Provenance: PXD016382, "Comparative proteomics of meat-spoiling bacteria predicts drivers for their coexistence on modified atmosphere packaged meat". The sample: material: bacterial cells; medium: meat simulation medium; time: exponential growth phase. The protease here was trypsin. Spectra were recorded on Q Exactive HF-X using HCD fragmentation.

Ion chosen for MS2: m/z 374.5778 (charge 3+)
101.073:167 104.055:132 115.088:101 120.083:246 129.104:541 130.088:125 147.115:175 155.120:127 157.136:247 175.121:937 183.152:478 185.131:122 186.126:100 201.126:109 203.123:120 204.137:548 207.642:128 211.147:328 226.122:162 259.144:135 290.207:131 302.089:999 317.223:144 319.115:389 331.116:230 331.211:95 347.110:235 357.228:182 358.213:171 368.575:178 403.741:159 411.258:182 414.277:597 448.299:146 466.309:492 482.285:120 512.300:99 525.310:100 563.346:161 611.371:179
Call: QLKLPQPIGK
Conf.: fairly confident, 90%
Error: +13.1 ppm | Explained intensity: 33% | Cleavages seen: 4 of 9 | Measured neutral mass: 1120.712 Da
Labelled peaks:
101.07  a1
129.10  y1-18
130.09  y1-17
147.12  y1
186.13  y2-18
204.14  y2
207.64  y4(2+)
317.22  y3
368.58  prec-18(3+)
414.28  y4
466.31  b4-17
525.31  y5-17